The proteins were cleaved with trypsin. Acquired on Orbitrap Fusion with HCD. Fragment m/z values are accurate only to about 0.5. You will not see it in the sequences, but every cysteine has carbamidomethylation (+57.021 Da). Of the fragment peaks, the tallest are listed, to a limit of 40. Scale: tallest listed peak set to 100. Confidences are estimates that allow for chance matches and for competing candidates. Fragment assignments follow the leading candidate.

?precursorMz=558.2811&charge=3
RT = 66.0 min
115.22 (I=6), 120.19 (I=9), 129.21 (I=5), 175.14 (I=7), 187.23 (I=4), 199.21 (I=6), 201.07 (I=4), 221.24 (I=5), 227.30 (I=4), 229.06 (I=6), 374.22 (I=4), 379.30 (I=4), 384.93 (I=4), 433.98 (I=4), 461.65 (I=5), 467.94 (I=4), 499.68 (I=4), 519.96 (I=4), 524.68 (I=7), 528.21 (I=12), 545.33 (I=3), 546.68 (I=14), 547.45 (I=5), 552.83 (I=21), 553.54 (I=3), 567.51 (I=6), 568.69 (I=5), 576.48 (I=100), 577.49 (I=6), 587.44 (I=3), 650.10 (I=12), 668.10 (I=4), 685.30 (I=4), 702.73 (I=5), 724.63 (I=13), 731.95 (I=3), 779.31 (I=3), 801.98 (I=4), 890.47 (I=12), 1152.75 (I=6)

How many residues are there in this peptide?
Number of residues: 15.

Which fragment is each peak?
y1+ = 175.14; y4+ = 587.44; y9++ = 528.21; y10++ = 576.48; y11++ = 650.10; a2+ = 115.22; immonium F = 120.19

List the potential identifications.
  AAMTFPGGTHDLWIR (prob. 0.99)

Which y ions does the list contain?
y1, y4, y9, y10 and y11.